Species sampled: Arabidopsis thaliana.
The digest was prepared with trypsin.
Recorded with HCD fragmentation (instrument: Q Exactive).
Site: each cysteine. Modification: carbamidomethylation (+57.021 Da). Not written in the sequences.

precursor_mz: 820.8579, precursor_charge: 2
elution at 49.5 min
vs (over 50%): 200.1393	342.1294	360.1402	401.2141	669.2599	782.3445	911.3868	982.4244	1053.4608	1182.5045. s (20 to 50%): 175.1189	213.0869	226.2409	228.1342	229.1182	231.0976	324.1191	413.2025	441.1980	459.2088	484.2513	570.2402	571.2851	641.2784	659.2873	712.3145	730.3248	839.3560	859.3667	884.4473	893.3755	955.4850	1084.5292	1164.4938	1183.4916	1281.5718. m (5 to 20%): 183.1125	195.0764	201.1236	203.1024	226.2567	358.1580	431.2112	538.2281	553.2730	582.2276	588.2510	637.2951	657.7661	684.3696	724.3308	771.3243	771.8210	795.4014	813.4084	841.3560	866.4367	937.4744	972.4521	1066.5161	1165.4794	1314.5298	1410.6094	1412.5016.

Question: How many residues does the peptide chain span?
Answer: 14 residues in total.

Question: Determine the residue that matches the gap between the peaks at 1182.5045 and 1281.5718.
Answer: The residue matching the gap of 99.0673 is valine (V), residue mass 99.0684.

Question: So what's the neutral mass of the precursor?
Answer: The m/z less the proton mass (1.00728), all multiplied by 2, is 1639.701 Da.

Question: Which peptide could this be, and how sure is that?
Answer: ETEVEAAEIST[Phospho]PER
Assignment confidence: 99%

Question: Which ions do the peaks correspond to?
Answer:
| m/z | ion |
|---|---|
| 175.1189 | y1 |
| 401.2141 | y3 |
| 582.2276 | y4 |
| 669.2599 | y5 |
| 782.3445 | y6 |
| 911.3868 | y7 |
| 982.4244 | y8 |
| 1053.4608 | y9 |
| 1182.5045 | y10 |
| 1281.5718 | y11 |
| 1410.6094 | y12 |
| 231.0976 | b2 |
| 360.1402 | b3 |
| 459.2088 | b4 |
| 588.2510 | b5 |
| 659.2873 | b6 |
| 730.3248 | b7 |
| 859.3667 | b8 |
| 972.4521 | b9 |
| 484.2513 | y4-H3PO4 |
| 571.2851 | y5-H3PO4 |
| 684.3696 | y6-H3PO4 |
| 813.4084 | y7-H3PO4 |
| 893.3755 | y7-H2O |
| 884.4473 | y8-H3PO4 |
| 955.4850 | y9-H3PO4 |
| 1084.5292 | y10-H3PO4 |
| 1164.4938 | y10-H2O |
| 1165.4794 | y10-NH3 |
| 213.0869 | b2-H2O |
| 342.1294 | b3-H2O |
| 441.1980 | b4-H2O |
| 570.2402 | b5-H2O |
| 712.3145 | b7-H2O |
| 841.3560 | b8-H2O |
| 203.1024 | a2 |
| 431.2112 | a4 |
| 183.1125 | int(IS-H2O) |
| 201.1236 | int(IS) |
| 229.1182 | int(EV) |
| 358.1580 | int(EVE) |

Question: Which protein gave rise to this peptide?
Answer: Transcriptional regulator (PDS5C, F4JTF2), residues 278 to 291.

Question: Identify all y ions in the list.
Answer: y1, y3, y4, y5, y6, y7, y8, y9, y10, y11 and y12.

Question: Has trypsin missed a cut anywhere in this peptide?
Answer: None.

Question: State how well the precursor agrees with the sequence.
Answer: A theoretical m/z of 820.8562 puts the error at +2.1 ppm.